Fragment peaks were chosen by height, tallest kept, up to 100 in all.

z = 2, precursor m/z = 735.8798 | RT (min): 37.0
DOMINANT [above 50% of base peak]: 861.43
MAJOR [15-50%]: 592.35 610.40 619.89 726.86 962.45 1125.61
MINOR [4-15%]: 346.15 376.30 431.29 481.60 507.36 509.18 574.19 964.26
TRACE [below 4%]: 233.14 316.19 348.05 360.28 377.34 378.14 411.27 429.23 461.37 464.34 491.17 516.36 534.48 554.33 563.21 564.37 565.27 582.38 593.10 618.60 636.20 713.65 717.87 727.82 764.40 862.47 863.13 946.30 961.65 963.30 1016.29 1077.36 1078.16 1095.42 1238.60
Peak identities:
ion	m/z
b2	233.14
b3	346.15
y1	376.30
y1 13C	377.34
y5^2+	431.29
y6^2+	481.60
b4-H2O	491.17
y2	507.36
b4	509.18
a5	582.38
b5-H2O	592.35
b5	610.40
y8^2+	619.89
y3	636.20
precursor-H2O^2+	726.86
y4	764.40
y5	861.43
y5 13C	862.47
b8-H2O	946.30
y6	962.45
y6 13C	963.30
b9-H2O	1077.36
b9	1095.42
y7	1125.61
y8	1238.60
Suggested sequence: TMLYTPQEMK[+229.1629] (99%)
Modifications: a TMT 6/10/11-plex tag on K10
Molecular formula: C62[13C]4H108N13[15N]O19S2
Monoisotopic mass: 1469.7461 Da
Error: -0.7 ppm
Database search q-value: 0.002
Residues whose order the peaks leave open: T1-M2

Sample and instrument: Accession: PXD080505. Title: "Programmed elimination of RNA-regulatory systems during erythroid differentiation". Species in the dataset: Homo sapiens and Mus musculus. Sorted reticulocytes lysed in urea, reduced/alkylated, chloroform-methanol precipitated, Trypsin/LysC digested, TMT labeled, pooled, basic pH reversed-phase fractionated (12 fractions), nanoLC on Accucore C18, Orbitrap Lumos/Ascend with FAIMS in SPS-MS3 mode. Digest: trypsin. The fragmentation method was CID. MS2 resolution: low (0.5 m/z tolerance).